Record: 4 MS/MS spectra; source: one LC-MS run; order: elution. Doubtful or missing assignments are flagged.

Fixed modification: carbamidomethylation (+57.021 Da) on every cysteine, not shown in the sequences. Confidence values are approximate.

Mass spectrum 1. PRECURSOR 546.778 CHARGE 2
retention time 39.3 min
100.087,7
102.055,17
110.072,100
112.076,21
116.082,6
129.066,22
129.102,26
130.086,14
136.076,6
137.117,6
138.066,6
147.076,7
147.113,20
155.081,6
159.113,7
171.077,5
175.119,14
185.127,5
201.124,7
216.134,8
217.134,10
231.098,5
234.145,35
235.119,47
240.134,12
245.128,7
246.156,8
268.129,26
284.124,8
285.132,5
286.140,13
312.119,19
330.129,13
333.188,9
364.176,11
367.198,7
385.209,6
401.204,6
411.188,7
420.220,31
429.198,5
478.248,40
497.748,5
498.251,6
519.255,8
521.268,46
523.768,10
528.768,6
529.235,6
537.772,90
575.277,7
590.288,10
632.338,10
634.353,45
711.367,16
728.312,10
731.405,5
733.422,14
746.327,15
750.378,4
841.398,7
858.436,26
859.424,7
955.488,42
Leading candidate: HPFYSNISK
Confidence: almost certain
Identified fragments: 110.072 H immonium | 129.102 y1-H2O+ | 130.086 y1-NH3+ | 136.076 Y immonium | 147.113 y1+ | 201.124 internal-IS | 216.134 y2-H2O+ | 217.134 internal-PF-CO | 234.145 y2+ | 235.119 b2+ | 245.128 internal-PF | 364.176 b3-H2O+ | 478.248 y8++ | 537.772 p-H2O++ | 711.367 y6+ | 728.312 b6-H2O+ | 746.327 b6+ | 841.398 b7-H2O+ | 858.436 y7+ | 955.488 y8+

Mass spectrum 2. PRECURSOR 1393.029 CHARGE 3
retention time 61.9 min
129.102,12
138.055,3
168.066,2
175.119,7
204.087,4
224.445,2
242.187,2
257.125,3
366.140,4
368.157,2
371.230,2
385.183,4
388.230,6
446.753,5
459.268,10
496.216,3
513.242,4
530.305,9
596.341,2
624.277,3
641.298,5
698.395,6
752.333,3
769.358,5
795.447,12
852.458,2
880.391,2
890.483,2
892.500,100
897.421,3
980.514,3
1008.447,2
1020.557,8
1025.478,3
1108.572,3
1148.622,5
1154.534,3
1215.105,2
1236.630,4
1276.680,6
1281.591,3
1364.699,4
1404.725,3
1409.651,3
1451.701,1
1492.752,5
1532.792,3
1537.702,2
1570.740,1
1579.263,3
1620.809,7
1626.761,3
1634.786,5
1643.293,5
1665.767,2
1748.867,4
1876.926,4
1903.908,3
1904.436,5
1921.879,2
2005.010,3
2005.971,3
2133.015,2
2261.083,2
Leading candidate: LKPQQ(+0.98)QQQQQQQQQQQQQQQQQQQQQPPPAAANVR
Confidence: about even
Competing matches: LKPQ(+0.98)QQQQQQQQQQQQQQQQQQQQQQPPPAAANVR (about even)
Source protein: Ataxin-2 (ATXN2, Q99700)
Identified fragments (top candidate): 175.119 y1+ | 242.187 b2+ | 257.125 internal-QQ | 385.183 internal-QQQ | 388.230 y3+ | 446.753 y9++ | 459.268 y4+ | 513.242 internal-QQQQ | 530.305 y5+ | 596.341 b5+ | 698.395 y7+ | 795.447 y8+ | 852.458 b7+ | 892.500 y9+ | 980.514 b8+ | 1020.557 y10+ | 1108.572 b9+ | 1148.622 y11+ | 1215.105 y21++ | 1236.630 b10+ | 1276.680 y12+ | 1364.699 b11+ | 1404.725 y13+ | 1492.752 b12+ | 1532.792 y14+ | 1570.740 b25-NH3++ | 1579.263 b25++ | 1620.809 b13+ | 1634.786 b26-NH3++ | 1643.293 b26++ | 1748.867 b14+ | 1876.926 b15+ | 2261.083 b18+

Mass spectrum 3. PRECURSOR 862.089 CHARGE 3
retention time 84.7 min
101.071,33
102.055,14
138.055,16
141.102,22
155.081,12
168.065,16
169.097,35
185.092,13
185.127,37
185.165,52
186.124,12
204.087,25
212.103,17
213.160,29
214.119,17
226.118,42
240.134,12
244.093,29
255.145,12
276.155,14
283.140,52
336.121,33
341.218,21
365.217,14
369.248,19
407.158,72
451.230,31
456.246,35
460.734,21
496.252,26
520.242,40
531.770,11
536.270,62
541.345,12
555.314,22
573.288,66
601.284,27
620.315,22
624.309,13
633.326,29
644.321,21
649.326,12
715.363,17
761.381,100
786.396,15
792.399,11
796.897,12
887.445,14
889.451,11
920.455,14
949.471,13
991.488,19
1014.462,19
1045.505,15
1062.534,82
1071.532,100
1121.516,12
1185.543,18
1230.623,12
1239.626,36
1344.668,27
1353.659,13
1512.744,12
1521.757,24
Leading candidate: NVGAGGPAPAAGAAPAGGPAPSTAAAPAEEK picked at isotope +1
Confidence: highly likely
Source protein: Large ribosomal subunit protein P1 (RPLP1, P05386)
Identified fragments: 102.055 E immonium | 141.102 internal-PA-CO | 155.081 internal-GP | 169.097 internal-PA | 185.092 internal-PS | 186.124 a2+ | 212.103 internal-GGP | 214.119 b2+ | 226.118 internal-GPA | 240.134 internal-APA | 276.155 y2+ | 283.140 internal-AGGP | 451.230 internal-PAGGPA | 536.270 y11++ | 573.288 y5+ | 620.315 y13++ | 624.309 b8+ | 644.321 y6+ | 715.363 y7+ | 761.381 y17++ | 786.396 y8+ | 792.399 b10+ | 796.897 y18++ | 887.445 y9+ | 920.455 b12+ | 991.488 b13+ | 1045.505 b14-NH3+ | 1062.534 b14+ | 1071.532 y11+ | 1230.623 b16+ | 1239.626 y13+ | 1344.668 b18+ | 1353.659 y15+ | 1512.744 b20+ | 1521.757 y17+

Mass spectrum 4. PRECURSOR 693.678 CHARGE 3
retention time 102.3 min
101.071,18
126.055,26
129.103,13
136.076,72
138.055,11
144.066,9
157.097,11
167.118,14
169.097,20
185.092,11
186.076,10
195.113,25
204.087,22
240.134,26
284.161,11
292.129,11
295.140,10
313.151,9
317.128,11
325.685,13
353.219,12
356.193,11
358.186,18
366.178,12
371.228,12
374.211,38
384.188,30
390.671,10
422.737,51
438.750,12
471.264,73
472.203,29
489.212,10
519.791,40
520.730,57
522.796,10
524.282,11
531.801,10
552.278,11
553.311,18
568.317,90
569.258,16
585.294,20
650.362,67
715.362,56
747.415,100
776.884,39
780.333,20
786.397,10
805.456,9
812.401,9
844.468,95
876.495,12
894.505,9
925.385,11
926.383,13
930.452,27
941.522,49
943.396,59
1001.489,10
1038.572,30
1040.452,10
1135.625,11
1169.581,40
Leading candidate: MGQTAYQYPPPPPPPPPSR picked at isotope +1
Confidence: highly likely
Source protein: Probable ATP-dependent RNA helicase DDX17 (DDX17, Q92841)
Identified fragments: 101.071 Q immonium | 136.076 Y immonium | 157.097 internal-PS-CO | 167.118 internal-PP-CO | 185.092 internal-PS | 195.113 internal-PP | 292.129 internal-YQ | 317.128 b3+ | 325.685 y6++ | 374.211 y7++ | 422.737 y8++ | 471.264 y9++ | 489.212 b5+ | 519.791 y10++ | 553.311 y5+ | 568.317 y11++ | 650.362 y6+ | 747.415 y7+ | 780.333 b7+ | 786.397 y14-H2O++ | 844.468 y8+ | 925.385 b8-H2O+ | 926.383 b8-H2O+ isotope | 941.522 y9+ | 943.396 b8+ | 1038.572 y10+ | 1040.452 b9+ | 1135.625 y11+

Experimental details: Sampled organism(s): Homo sapiens. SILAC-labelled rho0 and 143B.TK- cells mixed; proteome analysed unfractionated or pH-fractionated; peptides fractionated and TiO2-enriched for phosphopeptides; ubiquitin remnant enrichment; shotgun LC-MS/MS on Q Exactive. Sample details: material: cells; strain: 143B.TK- and its rho0 derivative (mixed); method: SILAC labelling, Q Exactive; silac mix: rho0 cells versus parental 143B.TK- cells. Fragmentation | HCD.